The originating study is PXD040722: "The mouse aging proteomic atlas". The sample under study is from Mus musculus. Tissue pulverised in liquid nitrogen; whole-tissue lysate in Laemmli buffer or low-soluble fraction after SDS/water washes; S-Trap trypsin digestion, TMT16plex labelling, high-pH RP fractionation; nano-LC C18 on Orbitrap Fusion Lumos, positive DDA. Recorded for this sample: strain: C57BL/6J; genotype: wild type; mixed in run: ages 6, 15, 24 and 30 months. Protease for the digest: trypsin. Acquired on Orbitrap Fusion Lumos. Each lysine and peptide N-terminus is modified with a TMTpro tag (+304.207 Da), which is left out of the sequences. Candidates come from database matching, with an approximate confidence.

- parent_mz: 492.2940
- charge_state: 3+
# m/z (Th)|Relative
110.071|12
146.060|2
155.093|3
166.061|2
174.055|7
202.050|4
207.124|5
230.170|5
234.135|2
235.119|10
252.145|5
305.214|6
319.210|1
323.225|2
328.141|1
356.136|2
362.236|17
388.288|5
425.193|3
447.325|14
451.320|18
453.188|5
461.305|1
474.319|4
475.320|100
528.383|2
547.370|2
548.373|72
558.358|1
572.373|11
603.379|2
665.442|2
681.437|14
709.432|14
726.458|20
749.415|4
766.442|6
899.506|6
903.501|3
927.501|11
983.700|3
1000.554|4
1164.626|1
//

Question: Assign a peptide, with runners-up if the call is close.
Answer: GLPHW[+31.9898]PK
Assignment confidence: good, 90%

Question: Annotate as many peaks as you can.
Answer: imm H = 110.071, internal-PH-CO = 207.124, internal-PH = 235.119, intact tag = 305.214, internal-HW[+31.9898]-CO = 328.141, internal-HW[+31.9898] = 356.136, b1 = 362.236, a2 = 447.325, y1 = 451.320, internal-PHW[+31.9898] = 453.188, b2 = 475.320, y2 = 548.373, b3 = 572.373, a4 = 681.437, b4 = 709.432, y3-NH3 = 749.415, y3 = 766.442, a5 = 899.506, y4 = 903.501, b5 = 927.501, y5 = 1000.554

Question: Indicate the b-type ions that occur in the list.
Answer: b1, b2, b3, b4 and b5.

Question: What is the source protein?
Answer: Carboxylesterase 1F (Ces1f, Q91WU0), residues 511 to 517.

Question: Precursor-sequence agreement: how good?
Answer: Theoretical m/z = 492.2936, thus error = +0.8 ppm.

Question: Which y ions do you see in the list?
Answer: y1, y2, y3, y4 and y5.